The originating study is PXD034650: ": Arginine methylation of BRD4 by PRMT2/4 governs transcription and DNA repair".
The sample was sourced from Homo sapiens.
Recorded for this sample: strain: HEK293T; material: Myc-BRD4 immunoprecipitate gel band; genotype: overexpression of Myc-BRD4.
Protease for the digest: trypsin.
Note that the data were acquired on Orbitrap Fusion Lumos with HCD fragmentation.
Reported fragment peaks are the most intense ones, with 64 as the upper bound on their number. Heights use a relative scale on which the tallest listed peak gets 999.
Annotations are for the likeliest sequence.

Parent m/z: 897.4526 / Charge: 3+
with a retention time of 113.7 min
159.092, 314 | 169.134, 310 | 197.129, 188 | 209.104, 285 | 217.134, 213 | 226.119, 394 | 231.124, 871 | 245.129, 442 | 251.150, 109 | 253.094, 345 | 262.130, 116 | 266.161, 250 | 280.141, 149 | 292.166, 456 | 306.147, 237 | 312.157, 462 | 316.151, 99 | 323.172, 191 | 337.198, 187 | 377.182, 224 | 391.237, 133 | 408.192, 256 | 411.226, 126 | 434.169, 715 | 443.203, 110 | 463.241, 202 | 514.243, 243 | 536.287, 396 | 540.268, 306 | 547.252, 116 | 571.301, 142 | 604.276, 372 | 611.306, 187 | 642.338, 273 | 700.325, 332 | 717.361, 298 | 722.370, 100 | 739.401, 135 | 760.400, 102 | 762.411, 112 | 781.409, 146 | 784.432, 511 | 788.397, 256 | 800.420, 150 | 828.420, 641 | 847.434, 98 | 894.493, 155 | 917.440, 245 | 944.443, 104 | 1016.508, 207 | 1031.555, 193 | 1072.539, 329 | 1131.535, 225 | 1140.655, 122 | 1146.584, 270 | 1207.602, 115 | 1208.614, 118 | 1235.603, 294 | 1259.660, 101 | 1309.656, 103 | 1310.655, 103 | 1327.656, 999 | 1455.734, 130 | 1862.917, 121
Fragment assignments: 434.169 [y3 +HDY] | 547.252 [y4 +L] | 604.276 [y5 +G] | 717.361 [y6 +L] | 788.397 [y7 +A] | 917.440 [y8 +E] | 1016.508 [y9 +V] | 1131.535 [y10 +D] | 1327.656 [y12 +PV] | 266.161 [b2 +KH] | 337.198 [b3 +A] | 571.301 [b5 +AY] | 642.338 [b6 +A] | 828.420 [b7 +W] | 463.241 [b8^2+ +P] | 1072.539 [b9 +F] | 1235.603 [b10 +Y] | 1309.656 [y12-H2O] | 722.370 [b12-NH3^2+] | 800.420 [a7] | 1207.602 [a10] | 169.134 [int(PV-CO)] | 197.129 [int(PV)] | 209.104 [int(HA)] | 217.134 [int(PF-CO)] | 245.129 [int(PF)] | 251.150 [int(LH)] | 253.094 [int(HD)] | 280.141 [int(HAA)] | 292.166 [int(YK)] | 306.147 [int(AAY)] | 312.157 [int(PVD)] | 377.182 [int(AAYA)] | 408.192 [int(PFY)] | 411.226 [int(PVDV)] | 443.203 [int(HAAY)] | 536.287 [int(PFYK)] | 540.268 [int(PVDVE)] | 611.306 [int(PVDVEA)] | 159.092 [imm(W)] | 1208.614 [a10 isotope] | 1310.655 [y12-H2O isotope]
Ranked matches:
  KHAAYAWPFYKPVDVEALGLHDY	0.99
Formula: C130H180N30O33; Precursor mass error: +1.1 ppm; Explained intensity: 71%; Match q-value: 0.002; Organism: Homo sapiens; Order not shown by the fragments: K1-H2, A4-Y5, P12-V13, H21-Y23